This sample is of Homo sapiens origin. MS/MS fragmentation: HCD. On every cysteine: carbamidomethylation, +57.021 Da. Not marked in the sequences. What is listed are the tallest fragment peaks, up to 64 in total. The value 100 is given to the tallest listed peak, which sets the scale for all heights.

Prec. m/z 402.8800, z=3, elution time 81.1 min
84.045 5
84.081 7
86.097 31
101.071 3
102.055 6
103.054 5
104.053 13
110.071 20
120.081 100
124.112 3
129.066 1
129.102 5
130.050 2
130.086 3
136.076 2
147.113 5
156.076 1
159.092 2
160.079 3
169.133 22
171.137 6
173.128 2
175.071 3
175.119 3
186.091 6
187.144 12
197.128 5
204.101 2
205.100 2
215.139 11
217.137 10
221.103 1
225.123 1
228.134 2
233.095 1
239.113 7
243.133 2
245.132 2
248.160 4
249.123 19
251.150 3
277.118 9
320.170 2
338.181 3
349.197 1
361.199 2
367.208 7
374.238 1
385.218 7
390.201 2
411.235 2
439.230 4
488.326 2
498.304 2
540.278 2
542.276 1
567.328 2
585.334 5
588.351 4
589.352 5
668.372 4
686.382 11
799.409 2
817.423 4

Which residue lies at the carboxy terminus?
Lysine, symbol K.

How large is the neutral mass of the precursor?
The m/z less the proton mass (1.00728), all multiplied by 3, is 1205.618 Da.

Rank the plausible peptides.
{"FELMTSLHTK": "fairly confident"}

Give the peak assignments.
147.113	y1
248.160	y2
385.218	y3
498.304	y4
585.334	y5
686.382	y6
817.423	y7
277.118	b2
390.201	b3
129.102	y1-H2O
130.086	y1-NH3
367.208	y3-H2O
567.328	y5-H2O
668.372	y6-H2O
799.409	y7-H2O
249.123	a2
205.100	int(MT-CO)
215.139	int(EL-CO)
217.137	int(LM-CO)
221.103	int(HT-H2O)
225.123	int(EL-H2O)
233.095	int(MT)
239.113	int(HT)
243.133	int(EL)
245.132	int(LM)
251.150	int(LH)
320.170	int(SLH-H2O)
338.181	int(SLH)
439.230	int(TSLH)
84.045	E-H2O immonium
84.081	K-NH3 immonium
86.097	L/I immonium
102.055	E immonium
104.053	M immonium
110.071	H immonium
120.081	F immonium

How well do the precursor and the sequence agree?
By calculation the m/z is 402.8778, which means an error of +5.6 ppm.